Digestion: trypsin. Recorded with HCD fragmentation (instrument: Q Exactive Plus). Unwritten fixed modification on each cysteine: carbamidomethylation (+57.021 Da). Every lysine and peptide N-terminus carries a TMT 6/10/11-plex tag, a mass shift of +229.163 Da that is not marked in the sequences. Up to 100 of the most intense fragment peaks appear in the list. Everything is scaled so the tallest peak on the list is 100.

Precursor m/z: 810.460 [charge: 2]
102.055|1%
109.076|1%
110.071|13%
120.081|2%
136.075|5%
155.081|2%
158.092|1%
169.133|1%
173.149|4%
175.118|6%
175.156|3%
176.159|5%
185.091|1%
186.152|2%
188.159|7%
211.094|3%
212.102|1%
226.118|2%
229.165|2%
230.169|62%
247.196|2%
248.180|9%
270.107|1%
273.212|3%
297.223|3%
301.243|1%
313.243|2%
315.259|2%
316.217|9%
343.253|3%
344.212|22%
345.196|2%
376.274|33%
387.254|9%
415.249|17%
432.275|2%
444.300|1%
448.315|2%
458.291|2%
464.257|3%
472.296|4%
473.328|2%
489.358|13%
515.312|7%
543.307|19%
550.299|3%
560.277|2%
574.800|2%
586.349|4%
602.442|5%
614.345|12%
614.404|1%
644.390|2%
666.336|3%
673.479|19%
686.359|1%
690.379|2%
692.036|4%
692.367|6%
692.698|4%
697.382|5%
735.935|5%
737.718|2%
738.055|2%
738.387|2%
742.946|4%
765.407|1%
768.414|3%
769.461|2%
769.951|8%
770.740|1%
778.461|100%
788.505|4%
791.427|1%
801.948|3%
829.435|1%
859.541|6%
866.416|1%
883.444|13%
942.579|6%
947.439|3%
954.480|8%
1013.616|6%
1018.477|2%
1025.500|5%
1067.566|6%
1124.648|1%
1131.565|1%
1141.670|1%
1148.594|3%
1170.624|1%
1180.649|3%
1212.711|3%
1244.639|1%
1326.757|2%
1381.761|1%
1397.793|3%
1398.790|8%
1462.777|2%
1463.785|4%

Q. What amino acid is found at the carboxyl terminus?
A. K (lysine).

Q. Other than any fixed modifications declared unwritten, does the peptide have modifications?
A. Yes. Modification(s): oxidation on M5.

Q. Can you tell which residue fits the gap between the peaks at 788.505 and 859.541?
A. That is a gap of 71.036, so it matches alanine (A) (residue mass 71.037).

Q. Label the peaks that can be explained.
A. 376.274 y1 +K | 489.358 y2 +L | 602.442 y3 +L | 673.479 y4 +A | 788.505 y5 +D | 859.541 y6 +A | 344.212 b1 +N | 415.249 b2 +A | 543.307 b3 +Q | 614.345 b4 +A | 947.439 b7 +M(ox)AD | 1018.477 b8 +A | 1131.565 b9 +L | 1244.639 b10 +L | 942.579 y7-CH4SO | 1013.616 y8-CH4SO | 1141.670 y9-CH4SO | 1212.711 y10-CH4SO | 697.382 b5-CH4SO | 768.414 b6-CH4SO | 883.444 b7-CH4SO | 954.480 b8-CH4SO | 1067.566 b9-CH4SO | 1180.649 b10-CH4SO | 316.217 a1 | 387.254 a2 | 515.312 a3 | 586.349 a4 | 778.461 p-CH4SO^2 | 801.948 p-NH3^2 | 230.169 cleaved tag

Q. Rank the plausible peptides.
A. NAQAM(ox)ADALLK
Certainty: 0.99